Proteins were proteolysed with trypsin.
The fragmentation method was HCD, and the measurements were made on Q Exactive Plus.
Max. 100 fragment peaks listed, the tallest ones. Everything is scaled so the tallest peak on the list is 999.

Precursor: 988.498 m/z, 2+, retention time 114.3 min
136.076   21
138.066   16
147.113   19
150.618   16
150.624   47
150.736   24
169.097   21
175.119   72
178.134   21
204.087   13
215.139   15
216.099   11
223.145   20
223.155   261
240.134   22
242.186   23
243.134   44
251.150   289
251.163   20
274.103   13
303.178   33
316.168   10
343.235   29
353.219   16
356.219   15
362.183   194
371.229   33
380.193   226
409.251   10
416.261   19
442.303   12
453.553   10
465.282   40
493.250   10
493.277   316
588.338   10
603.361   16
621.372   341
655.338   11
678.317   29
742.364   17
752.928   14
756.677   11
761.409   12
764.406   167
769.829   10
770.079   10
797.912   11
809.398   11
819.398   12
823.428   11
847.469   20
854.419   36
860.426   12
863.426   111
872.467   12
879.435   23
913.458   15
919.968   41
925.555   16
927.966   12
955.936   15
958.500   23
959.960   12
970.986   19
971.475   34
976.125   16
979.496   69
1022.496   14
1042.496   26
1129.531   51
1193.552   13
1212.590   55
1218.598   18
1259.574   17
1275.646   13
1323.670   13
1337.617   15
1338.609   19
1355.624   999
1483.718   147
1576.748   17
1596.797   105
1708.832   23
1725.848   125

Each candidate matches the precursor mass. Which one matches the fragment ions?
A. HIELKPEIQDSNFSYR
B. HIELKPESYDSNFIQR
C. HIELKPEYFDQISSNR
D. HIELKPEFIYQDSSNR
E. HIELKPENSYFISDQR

It is B, HIELKPESYDSNFIQR.

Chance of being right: 0.99
Labelled peaks: 175.119 is y1, 303.178 is y2, 416.261 is y3, 764.406 is y6, 879.435 is y7, 1042.496 is y8, 1129.531 is y9, 1355.624 is y11, 678.317 is y11^2, 1483.718 is y12, 742.364 is y12^2, 1596.797 is y13, 1725.848 is y14, 863.426 is y14^2, 919.968 is y15^2, 251.150 is b2, 380.193 is b3, 493.277 is b4, 621.372 is b5, 847.469 is b7, 1212.590 is b10, 1337.617 is y11-H2O, 1338.609 is y11-NH3, 1708.832 is y14-NH3, 854.419 is y14-H2O^2, 362.183 is b3-H2O, 603.361 is b5-H2O, 223.155 is a2, 465.282 is a4, 979.496 is p-H2O^2, 215.139 is int(IE-CO), 242.186 is int(LK), 243.134 is int(IE), 353.219 is int(ELK-H2O), 356.219 is int(IEL), 371.229 is int(ELK), 136.076 is imm Y